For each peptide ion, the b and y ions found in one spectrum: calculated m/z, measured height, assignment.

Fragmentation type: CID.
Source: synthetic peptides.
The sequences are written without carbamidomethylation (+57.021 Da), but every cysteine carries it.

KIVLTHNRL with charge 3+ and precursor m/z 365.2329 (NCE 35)
[132.102 3] y1
[201.627 2] y3^2
[242.186 4] b2
[270.156 17] y4^2
[288.203 2] y2
[320.680 13] y5^2
[341.255 2] b3
[346.726 4] b6^2
[377.222 22] y6^2
[402.246 29] y3
[403.748 6] b7^2
[426.756 72] y7^2
[454.339 3] b4
[481.798 3] b8^2
[483.298 100] y8^2
[539.305 14] y4
[555.386 2] b5
[640.353 11] y5
[753.437 8] y6

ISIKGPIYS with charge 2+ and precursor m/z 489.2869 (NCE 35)
[201.123 11] b2
[269.113 53] y2
[314.207 3] b3
[389.229 2] y7^2
[432.745 2] y8^2
[436.766 57] b8^2
[442.302 13] b4
[479.250 7] y4
[499.324 3] b5
[536.271 22] y5
[596.377 2] b6
[664.366 10] y6
[709.461 100] b7
[777.451 31] y7
[864.483 9] y8
[872.524 27] b8

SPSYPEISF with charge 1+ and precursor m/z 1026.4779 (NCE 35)
[366.202 3] y3
[435.187 4] b4
[592.298 100] y5
[661.283 11] b6
[755.361 21] y6
[774.367 55] b7
[842.393 3] y7
[861.399 19] b8
[939.446 2] y8

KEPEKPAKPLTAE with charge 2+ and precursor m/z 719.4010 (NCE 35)
[258.145 5] b2
[320.145 3] y3
[355.198 17] b3
[365.211 2] y7^2
[413.737 1] y8^2
[477.785 9] y9^2
[484.240 9] b4
[530.282 29] y5
[542.306 2] y10^2
[559.832 7] b10^2
[590.832 100] y11^2
[610.356 11] b11^2
[612.335 24] b5
[645.874 23] b12^2
[655.354 20] y12^2
[658.377 5] y6
[729.414 2] y7
[780.425 3] b7
[826.467 83] y8
[908.520 26] b8
[954.562 17] y9
[1083.604 2] y10
[1118.657 6] b10
[1180.657 59] y11
[1309.700 3] y12

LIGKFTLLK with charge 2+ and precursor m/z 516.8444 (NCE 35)
[147.113 2] y1
[227.175 11] b2
[260.197 8] y2
[284.197 2] b3
[373.281 3] y3
[375.250 2] y6^2
[387.250 2] b7^2
[403.760 37] y7^2
[412.292 3] b4
[443.792 3] b8^2
[460.302 53] y8^2
[474.329 7] y4
[559.360 3] b5
[621.397 23] y5
[660.408 11] b6
[749.492 5] y6
[773.492 22] b7
[806.513 100] y7
[886.576 23] b8
[919.598 3] y8

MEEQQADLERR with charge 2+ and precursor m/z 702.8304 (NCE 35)
[261.090 7] b2
[331.220 20] y2
[380.209 2] y6^2
[390.133 9] b3
[444.238 2] y7^2
[460.263 2] y3
[508.268 23] y8^2
[518.192 6] b4
[572.789 41] y9^2
[573.347 100] y4
[637.310 2] y10^2
[646.250 11] b5
[688.374 6] y5
[717.287 6] b6
[759.411 4] y6
[832.314 23] b7
[887.469 2] y7
[945.398 3] b8
[1074.441 11] b9
[1230.542 11] b10

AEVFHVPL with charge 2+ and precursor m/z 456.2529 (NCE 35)
[201.087 61] b2
[229.155 40] y2
[300.155 15] b3
[328.223 9] y3
[342.179 2] b6^2
[356.213 16] y6^2
[390.706 34] b7^2
[420.734 4] y7^2
[447.224 31] b4
[465.282 6] y4
[584.283 9] b5
[612.350 42] y5
[683.351 49] b6
[711.419 100] y6
[780.404 4] b7
[840.461 1] y7

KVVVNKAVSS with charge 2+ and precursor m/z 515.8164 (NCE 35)
[193.082 13] y2
[228.171 10] b2
[292.150 3] y3
[303.166 1] y6^2
[327.239 18] b3
[334.726 1] b6^2
[352.701 2] y7^2
[363.187 1] y4
[370.245 6] b7^2
[402.235 6] y8^2
[419.779 41] b8^2
[426.307 19] b4
[451.769 5] y9^2
[463.295 25] b9^2
[491.282 9] y5
[540.350 5] b5
[605.325 25] y6
[668.445 14] b6
[704.394 38] y7
[739.482 13] b7
[803.462 100] y8
[838.551 36] b8
[902.531 59] y9

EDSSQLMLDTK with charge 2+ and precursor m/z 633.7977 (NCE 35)
[245.077 4] b2
[248.160 25] y2
[332.109 2] b3
[363.187 56] y3
[419.141 1] b4
[468.247 5] y8^2
[476.271 81] y4
[511.763 22] y9^2
[547.199 8] b5
[569.276 3] y10^2
[607.312 100] y5
[660.284 6] b6
[720.396 53] y6
[791.324 11] b7
[848.455 13] y7
[904.408 15] b8
[935.487 9] y8
[1019.435 15] b9
[1022.519 15] y9
[1120.483 5] b10

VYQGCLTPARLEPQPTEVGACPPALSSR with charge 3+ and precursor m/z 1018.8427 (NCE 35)
[349.183 2] y3
[364.208 2] y7^2
[444.224 2] y8^2
[448.219 1] b4
[462.267 2] y4
[533.304 1] y5
[557.787 2] y11^2
[608.250 2] b5
[622.309 2] y12^2
[630.357 6] y6
[694.853 5] b12^2
[721.334 46] b6
[727.410 100] y7
[743.380 1] b13^2
[807.409 16] b14^2
[822.381 10] b7
[833.914 99] y16^2
[855.935 3] b15^2
[887.440 41] y8
[898.436 6] y17^2
[906.459 7] b16^2
[919.434 1] b8
[954.978 5] y18^2
[958.477 18] y9
[970.980 28] b17^2
[990.471 5] b9
[1033.028 6] y19^2
[1049.025 10] b19^2
[1068.547 1] y20^2
[1084.544 34] b20^2
[1114.567 23] y11
[1117.073 100] y21^2
[1146.572 6] b10
[1164.559 69] b21^2
[1167.597 46] y22^2
[1213.086 2] b22^2
[1224.139 22] y23^2
[1243.610 6] y12
[1259.656 7] b11
[1261.612 3] b23^2
[1297.130 1] b24^2
[1304.155 8] y24^2
[1332.665 31] y25^2
[1344.658 3] y13
[1353.673 10] b25^2
[1388.699 64] b12
[1396.695 6] y26^2
[1397.189 6] b26^2
[1440.705 2] b27^2
[1441.710 23] y14
[1613.810 19] b14
[1666.822 6] y16
[1940.953 1] b17